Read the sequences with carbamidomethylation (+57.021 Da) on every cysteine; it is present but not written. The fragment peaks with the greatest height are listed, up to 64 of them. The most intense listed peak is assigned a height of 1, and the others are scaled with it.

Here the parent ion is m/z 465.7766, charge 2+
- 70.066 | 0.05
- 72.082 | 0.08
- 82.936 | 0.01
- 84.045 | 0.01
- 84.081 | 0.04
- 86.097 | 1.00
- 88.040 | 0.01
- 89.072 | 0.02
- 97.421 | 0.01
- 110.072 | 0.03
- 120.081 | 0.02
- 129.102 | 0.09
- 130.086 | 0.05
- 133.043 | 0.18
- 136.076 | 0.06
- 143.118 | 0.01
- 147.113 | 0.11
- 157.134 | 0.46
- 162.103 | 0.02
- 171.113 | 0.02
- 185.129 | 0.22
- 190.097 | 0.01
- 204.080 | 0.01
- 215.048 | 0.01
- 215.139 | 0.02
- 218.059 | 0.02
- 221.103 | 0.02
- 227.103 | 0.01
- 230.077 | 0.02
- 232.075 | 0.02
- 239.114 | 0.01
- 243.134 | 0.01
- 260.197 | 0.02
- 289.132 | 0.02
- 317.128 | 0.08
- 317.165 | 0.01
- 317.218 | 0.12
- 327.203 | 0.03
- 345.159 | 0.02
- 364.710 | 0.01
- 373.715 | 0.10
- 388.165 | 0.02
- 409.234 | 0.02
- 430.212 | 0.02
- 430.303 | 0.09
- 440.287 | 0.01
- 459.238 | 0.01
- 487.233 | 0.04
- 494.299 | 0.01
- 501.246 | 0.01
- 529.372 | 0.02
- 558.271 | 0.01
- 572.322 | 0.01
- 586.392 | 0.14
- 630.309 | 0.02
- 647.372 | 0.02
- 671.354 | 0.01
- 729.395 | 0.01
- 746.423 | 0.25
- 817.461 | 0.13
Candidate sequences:
1. IACGVIGIK, probability 0.99
Modifications: only the fixed ones | Formula: C41H75N11O11S | Calculated mass: 929.5368 Da | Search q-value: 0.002 | Measured neutral mass: 929.539 Da | Order taken from the database: none
Assignments: imm V at 72.082 | imm K-17 at 84.081 | imm L/I at 86.097 | y1-18 at 129.102 | y1-17 at 130.086 | imm C(cam) at 133.043 | internal-IG-28 at 143.118 | y1 at 147.113 | a2 at 157.134 | internal-IG at 171.113 | b2 at 185.129 | internal-AC-28 at 204.080 | internal-CG at 218.059 | internal-AC at 232.075 | y2 at 260.197 | internal-CGV at 317.128 | a3 at 317.165 | y3 at 317.218 | internal-GVIG at 327.203 | b3 at 345.159 | y7^2+ at 373.715 | internal-ACGV at 388.165 | y8^2+ at 409.234 | internal-CGVI at 430.212 | y4 at 430.303 | b5 at 501.246 | y5 at 529.372 | y6 at 586.392 | b7 at 671.354 | y7-17 at 729.395 | y7 at 746.423 | y8 at 817.461

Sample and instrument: The sample was digested using trypsin. The peptide ions were fragmented by HCD; the mass spectrometer was Q Exactive.